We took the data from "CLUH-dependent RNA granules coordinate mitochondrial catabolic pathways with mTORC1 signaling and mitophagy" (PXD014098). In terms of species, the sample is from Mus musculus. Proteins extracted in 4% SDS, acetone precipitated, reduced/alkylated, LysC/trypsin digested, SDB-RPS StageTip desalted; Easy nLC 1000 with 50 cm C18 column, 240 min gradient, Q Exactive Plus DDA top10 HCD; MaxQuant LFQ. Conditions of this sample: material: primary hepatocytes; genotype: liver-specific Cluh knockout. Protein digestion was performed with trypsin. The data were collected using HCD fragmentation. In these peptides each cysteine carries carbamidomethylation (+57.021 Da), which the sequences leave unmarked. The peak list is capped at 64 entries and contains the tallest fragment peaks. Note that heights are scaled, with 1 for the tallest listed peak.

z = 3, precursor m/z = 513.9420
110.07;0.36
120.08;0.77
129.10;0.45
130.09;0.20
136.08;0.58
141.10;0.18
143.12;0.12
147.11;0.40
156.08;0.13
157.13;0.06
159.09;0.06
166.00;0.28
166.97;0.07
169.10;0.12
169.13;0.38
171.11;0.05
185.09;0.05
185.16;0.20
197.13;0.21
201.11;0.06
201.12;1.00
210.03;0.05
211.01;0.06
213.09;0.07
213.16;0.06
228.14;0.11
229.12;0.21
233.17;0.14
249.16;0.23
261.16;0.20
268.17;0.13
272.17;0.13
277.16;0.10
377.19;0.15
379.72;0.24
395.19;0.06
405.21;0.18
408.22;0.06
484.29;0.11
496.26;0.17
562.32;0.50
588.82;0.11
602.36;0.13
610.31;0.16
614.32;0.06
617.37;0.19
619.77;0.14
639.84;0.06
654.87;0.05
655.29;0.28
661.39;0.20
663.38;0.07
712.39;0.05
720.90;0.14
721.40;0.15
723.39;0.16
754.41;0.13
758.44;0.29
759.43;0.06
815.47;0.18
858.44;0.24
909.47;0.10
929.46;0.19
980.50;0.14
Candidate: YIQFETPVTSINK
Certainty: 0.99
Close rivals: none found
Modified residues: none | Chemical formula: C71H110N16O22 | Calculated monoisotopic mass: 1538.7981 Da | Share of listed intensity explained: 36% | Protein match: Flavin-containing monooxygenase 3 (Fmo3, P97501) | Position in protein: 103-115 | Organism: Mus musculus | Neutral mass: 1538.804 Da | Stretches of unproven order: Y1-I2, F4-T6, T9-I11
Fragment annotation:
110.07;0.36 = unassigned
120.08;0.77 = imm. F
129.10;0.45 = y1-H2O
130.09;0.20 = y1-NH3
136.08;0.58 = imm. Y
141.10;0.18 = unassigned
143.12;0.12 = unassigned
147.11;0.40 = y1
156.08;0.13 = unassigned
157.13;0.06 = unassigned
159.09;0.06 = unassigned
166.00;0.28 = unassigned
166.97;0.07 = unassigned
169.10;0.12 = unassigned
169.13;0.38 = unassigned
171.11;0.05 = unassigned
185.09;0.05 = unassigned
185.16;0.20 = unassigned
197.13;0.21 = unassigned
201.11;0.06 = unassigned
201.12;1.00 = unassigned
210.03;0.05 = unassigned
211.01;0.06 = unassigned
213.09;0.07 = unassigned
213.16;0.06 = unassigned
228.14;0.11 = unassigned
229.12;0.21 = unassigned
233.17;0.14 = unassigned
249.16;0.23 = a2
261.16;0.20 = y2
268.17;0.13 = unassigned
272.17;0.13 = unassigned
277.16;0.10 = b2
377.19;0.15 = unassigned
379.72;0.24 = y7^2
395.19;0.06 = unassigned
405.21;0.18 = b3
408.22;0.06 = unassigned
484.29;0.11 = unassigned
496.26;0.17 = unassigned
562.32;0.50 = y5
588.82;0.11 = unassigned
602.36;0.13 = unassigned
610.31;0.16 = unassigned
614.32;0.06 = unassigned
617.37;0.19 = unassigned
619.77;0.14 = unassigned
639.84;0.06 = unassigned
654.87;0.05 = unassigned
655.29;0.28 = unassigned
661.39;0.20 = y6
663.38;0.07 = unassigned
712.39;0.05 = unassigned
720.90;0.14 = unassigned
721.40;0.15 = unassigned
723.39;0.16 = unassigned
754.41;0.13 = unassigned
758.44;0.29 = y7
759.43;0.06 = unassigned
815.47;0.18 = unassigned
858.44;0.24 = unassigned
909.47;0.10 = unassigned
929.46;0.19 = unassigned
980.50;0.14 = unassigned